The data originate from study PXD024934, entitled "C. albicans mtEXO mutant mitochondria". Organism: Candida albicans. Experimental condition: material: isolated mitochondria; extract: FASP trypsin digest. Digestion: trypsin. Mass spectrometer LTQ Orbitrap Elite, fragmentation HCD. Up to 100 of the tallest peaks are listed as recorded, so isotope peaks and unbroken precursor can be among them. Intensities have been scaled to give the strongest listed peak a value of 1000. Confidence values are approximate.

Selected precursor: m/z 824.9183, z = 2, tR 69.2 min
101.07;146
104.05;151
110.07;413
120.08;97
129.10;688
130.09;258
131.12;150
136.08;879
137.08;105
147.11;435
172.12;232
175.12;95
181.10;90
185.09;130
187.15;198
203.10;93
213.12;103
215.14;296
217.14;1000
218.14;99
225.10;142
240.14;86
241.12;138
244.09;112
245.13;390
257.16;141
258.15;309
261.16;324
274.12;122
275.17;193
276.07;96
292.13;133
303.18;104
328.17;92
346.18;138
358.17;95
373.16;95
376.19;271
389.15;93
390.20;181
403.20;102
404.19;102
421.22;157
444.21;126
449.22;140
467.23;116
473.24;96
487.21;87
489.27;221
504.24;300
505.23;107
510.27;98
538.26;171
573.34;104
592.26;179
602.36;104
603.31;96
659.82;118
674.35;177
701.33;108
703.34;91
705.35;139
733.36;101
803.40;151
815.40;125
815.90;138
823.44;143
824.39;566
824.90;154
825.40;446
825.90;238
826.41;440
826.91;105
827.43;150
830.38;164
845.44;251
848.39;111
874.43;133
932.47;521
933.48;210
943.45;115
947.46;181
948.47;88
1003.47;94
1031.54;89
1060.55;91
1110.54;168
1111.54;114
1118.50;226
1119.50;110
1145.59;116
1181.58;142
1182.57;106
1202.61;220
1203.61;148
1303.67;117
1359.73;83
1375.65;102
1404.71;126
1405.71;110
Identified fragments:
| m/z | ion |
|---|---|
| 147.11 | y1 +K |
| 261.16 | y2 +N |
| 376.19 | y3 +D |
| 489.27 | y4 +I |
| 602.36 | y5 +I |
| 845.44 | y8 +GGE |
| 932.47 | y9 +S |
| 1031.54 | y10 +V |
| 1145.59 | y11 +N |
| 1202.61 | y12 +G |
| 1404.71 | y14 +TT |
| 245.13 | b2 +MI |
| 346.18 | b3 +T |
| 129.10 | y1-H2O |
| 130.09 | y1-NH3 |
| 358.17 | y3-H2O |
| 827.43 | y8-H2O |
| 328.17 | b3-H2O |
| 217.14 | a2 |
| 244.09 | internal GGE |
| 104.05 | M immonium |
| 218.14 | a2 iso1 |
| 933.48 | y9 iso1 |
| 1203.61 | y12 iso1 |
| 1405.71 | y14 iso1 |
Top hit: MITTGNVSGGEIIDNK [0.99]
Modified residues: none; Formula: C68H117N19O26S; Matched intensity: 34%; Bonds covered: 12 of 15; Protein: Eukaryotic translation initiation factor 3 subunit C (NIP1, Q5AML1); Location: 750-765; Species: Candida albicans; Observed mass: 1647.822 Da
Looks chimeric with: ELSHAYEILSDDQK (2+), giving y2 275.17, y3 390.20, b4 467.23, b5 538.26, y5 592.26, b6 701.33, y6 705.35, b7 830.38, b8 943.45, y9 1110.54, y10 1181.58